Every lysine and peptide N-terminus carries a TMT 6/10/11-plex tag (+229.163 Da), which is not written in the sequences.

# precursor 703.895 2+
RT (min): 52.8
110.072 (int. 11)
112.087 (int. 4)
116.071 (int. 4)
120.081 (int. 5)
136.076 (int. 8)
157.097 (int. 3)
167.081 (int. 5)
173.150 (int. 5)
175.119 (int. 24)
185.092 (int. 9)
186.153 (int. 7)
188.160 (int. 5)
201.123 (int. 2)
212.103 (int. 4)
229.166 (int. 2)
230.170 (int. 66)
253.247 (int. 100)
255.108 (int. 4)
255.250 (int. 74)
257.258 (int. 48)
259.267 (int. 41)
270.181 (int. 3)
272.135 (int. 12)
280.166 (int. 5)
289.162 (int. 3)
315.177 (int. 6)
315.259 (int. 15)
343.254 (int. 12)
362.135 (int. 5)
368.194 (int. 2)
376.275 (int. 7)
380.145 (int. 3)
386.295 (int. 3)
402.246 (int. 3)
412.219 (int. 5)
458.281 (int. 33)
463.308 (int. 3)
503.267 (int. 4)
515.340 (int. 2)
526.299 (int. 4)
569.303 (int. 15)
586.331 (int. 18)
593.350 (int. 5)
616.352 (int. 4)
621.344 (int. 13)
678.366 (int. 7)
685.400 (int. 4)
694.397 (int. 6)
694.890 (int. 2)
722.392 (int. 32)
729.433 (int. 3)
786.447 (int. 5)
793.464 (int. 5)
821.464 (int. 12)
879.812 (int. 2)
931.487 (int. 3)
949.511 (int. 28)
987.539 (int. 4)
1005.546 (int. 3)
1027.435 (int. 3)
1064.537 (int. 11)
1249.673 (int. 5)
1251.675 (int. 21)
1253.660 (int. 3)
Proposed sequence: IDYTVPSINR
Probability correct: 99%
Mods: only the fixed ones
Chemical formula: C60[13C]4H104N15[15N]O19
Calculated monoisotopic mass: 1405.7768 Da
Matched intensity: 46%
Backbone bonds with an ion: 8 of 9
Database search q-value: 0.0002
Measured neutral mass: 1405.775 Da
Order not fixed by the main ion series: P6-S7
Labelled peaks: 112.09 -> imm. R-NH3, 136.08 -> imm. Y, 175.12 -> y1+, 230.17 -> cleaved tag, 272.14 -> y2-NH3+, 289.16 -> y2+, 315.26 -> a1+, 343.25 -> b1+, 362.14 -> int(DYT-H2O), 380.15 -> int(DYT), 402.25 -> y3+, 412.22 -> int(PSIN), 458.28 -> b2+, 569.30 -> y5-NH3+, 586.33 -> y5+, 593.35 -> a3+, 621.34 -> b3+, 685.40 -> y6+, 694.40 -> a4+, 694.89 -> p-H2O++, 722.39 -> b4+, 786.45 -> y7+, 793.46 -> a5+, 821.46 -> b5+, 949.51 -> y8+, 987.54 -> b7-H2O+, 1005.55 -> b7+, 1064.54 -> y9+

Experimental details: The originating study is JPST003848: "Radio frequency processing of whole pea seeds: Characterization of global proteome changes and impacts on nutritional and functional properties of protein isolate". The sample was sourced from Lathyrus oleraceus subsp. oleraceus. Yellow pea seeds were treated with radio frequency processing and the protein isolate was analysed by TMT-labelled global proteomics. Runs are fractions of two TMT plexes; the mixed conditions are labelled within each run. Conditions of this sample: material: seed protein isolate. Enzymatic digestion was performed using trypsin. Instrument: Q Exactive.